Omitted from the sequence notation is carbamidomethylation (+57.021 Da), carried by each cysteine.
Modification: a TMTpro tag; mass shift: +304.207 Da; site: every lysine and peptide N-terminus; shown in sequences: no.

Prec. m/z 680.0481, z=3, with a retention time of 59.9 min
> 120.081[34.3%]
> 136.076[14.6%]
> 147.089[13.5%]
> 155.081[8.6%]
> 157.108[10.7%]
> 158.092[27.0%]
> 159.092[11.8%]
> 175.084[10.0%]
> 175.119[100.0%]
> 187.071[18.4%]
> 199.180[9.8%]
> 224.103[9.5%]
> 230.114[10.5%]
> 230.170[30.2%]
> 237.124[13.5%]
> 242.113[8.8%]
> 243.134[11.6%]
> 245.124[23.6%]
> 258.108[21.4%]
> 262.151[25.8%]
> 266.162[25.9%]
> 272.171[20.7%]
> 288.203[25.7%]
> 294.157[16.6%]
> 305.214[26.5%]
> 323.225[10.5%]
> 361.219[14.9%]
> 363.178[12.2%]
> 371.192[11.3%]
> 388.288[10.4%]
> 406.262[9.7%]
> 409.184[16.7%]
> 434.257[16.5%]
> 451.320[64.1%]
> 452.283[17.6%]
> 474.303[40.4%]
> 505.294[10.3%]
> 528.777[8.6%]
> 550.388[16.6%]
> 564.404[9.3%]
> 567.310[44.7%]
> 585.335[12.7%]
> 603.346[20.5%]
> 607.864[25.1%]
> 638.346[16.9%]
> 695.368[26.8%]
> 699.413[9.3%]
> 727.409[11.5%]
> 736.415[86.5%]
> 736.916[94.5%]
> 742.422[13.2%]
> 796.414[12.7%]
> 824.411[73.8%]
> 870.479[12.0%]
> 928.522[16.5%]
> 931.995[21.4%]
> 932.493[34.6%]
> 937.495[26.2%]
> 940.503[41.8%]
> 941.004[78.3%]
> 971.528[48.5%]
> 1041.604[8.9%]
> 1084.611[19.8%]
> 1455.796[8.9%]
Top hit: FDAGELITQRELVSR
Reliability: very high, 99%
Mods: only the fixed ones
Monoisotopic mass: 2037.1179 Da
Explained intensity: 60%
Bonds covered: 11 of 14
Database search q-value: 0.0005
Annotated peaks: 120.08 -> Imm-F | 157.11 -> y1-H2O | 158.09 -> y1-NH3 | 175.12 -> y1 | 187.07 -> int DA | 230.11 -> int TQ | 243.13 -> int EL | 245.12 -> y2-NH3 | 258.11 -> int AGE | 262.15 -> y2 | 305.21 -> whole tag | 361.22 -> y3 | 371.19 -> int AGEL | 452.28 -> b1 | 474.30 -> y4 | 567.31 -> b2 | 585.34 -> y5-H2O | 603.35 -> y5 | 607.86 -> y10++ | 638.35 -> b3 | 695.37 -> b4 | 727.41 -> y13-H2O++ | 736.42 -> y13++ | 736.92 -> y13++ M+1 | 742.42 -> y6-NH3 | 796.41 -> a5 | 824.41 -> b5 | 870.48 -> y7-NH3 | 937.50 -> b6 | 971.53 -> y8-NH3 | 1084.61 -> y9-NH3

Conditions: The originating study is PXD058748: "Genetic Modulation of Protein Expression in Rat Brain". Sample species: Rattus norvegicus. Sample details: material: whole brain. The proteins were cleaved with trypsin. MS2 spectra: HCD, acquired on Orbitrap Fusion.